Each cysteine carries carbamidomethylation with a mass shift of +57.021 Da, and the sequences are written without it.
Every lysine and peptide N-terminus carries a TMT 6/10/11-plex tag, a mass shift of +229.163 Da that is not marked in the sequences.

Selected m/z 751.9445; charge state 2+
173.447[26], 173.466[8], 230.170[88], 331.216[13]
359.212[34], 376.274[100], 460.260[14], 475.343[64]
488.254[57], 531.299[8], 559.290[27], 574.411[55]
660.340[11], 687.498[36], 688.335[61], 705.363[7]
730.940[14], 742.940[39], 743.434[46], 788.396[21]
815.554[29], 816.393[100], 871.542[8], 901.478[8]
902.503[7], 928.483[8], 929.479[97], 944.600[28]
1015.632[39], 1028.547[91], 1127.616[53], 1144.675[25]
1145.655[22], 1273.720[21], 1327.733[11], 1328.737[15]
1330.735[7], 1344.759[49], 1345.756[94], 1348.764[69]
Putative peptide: EEAEQLVVK - confident
Modifications: only the fixed ones; Monoisotopic mass: 1501.8758 Da; Bonds covered: 8 of 8; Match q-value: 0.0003; Measured neutral mass: 1501.874 Da; Residues the ladder does not order: none
Labelled peaks: 376.274 is y1; 475.343 is y2; 574.411 is y3; 687.498 is y4; 815.554 is y5; 944.600 is y6; 1015.632 is y7; 1144.675 is y8; 359.212 is b1; 488.254 is b2; 559.290 is b3; 688.335 is b4; 816.393 is b5; 929.479 is b6; 1028.547 is b7; 1127.616 is b8; 331.216 is a1; 460.260 is a2; 531.299 is a3; 660.340 is a4; 788.396 is a5; 901.478 is a6; 742.940 is prec-H2O++; 743.434 is prec-NH3++; 230.170 is intact tag

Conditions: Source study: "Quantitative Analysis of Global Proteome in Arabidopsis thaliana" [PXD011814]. Sample: Arabidopsis thaliana. Sample conditions: material: seedling. Peptides were produced with trypsin as the protease. MS instrument: Q Exactive | fragmentation: HCD.